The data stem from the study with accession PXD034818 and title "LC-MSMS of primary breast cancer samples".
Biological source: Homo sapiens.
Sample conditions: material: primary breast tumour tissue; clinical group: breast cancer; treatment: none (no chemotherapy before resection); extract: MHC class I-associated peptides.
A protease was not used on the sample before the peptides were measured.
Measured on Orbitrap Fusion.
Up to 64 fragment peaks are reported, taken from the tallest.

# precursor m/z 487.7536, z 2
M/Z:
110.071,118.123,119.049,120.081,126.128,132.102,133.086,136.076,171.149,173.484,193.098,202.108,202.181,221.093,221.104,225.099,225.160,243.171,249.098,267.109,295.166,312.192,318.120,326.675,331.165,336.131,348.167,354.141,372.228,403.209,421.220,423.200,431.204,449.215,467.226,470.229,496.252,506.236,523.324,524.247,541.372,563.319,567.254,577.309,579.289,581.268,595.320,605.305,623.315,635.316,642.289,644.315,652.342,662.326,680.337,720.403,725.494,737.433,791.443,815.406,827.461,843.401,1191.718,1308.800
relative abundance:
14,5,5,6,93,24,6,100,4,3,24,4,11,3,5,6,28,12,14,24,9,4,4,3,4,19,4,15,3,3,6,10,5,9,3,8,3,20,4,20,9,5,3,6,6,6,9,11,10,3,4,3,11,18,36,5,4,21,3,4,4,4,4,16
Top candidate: EHSLGVGYL
Est. probability: 0.99
Lower-ranked matches: none in contention
Modified residues: none; Mass error: +5.9 ppm; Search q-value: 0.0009; Source protein: Deoxynucleoside triphosphate triphosphohydrolase SAMHD1 (SAMHD1, Q9Y3Z3); Position in protein: 166-174; Observed mass: 973.493 Da; Order not shown by the fragments: E1-H2
Matched peaks: 110.07 is imm H, 132.10 is y1, 136.08 is imm Y, 193.10 is internal-GY-CO, 221.09 is internal-GY, 225.10 is internal-HS, 249.10 is b2-H2O, 267.11 is b2, 295.17 is y2, 336.13 is b3-H2O, 354.14 is b3, 449.22 is b4-H2O, 467.23 is b4, 496.25 is a5, 506.24 is b5-H2O, 524.25 is b5, 595.32 is a6, 605.31 is b6-H2O, 623.32 is b6, 652.34 is a7, 662.33 is b7-H2O, 680.34 is b7, 815.41 is a8, 843.40 is b8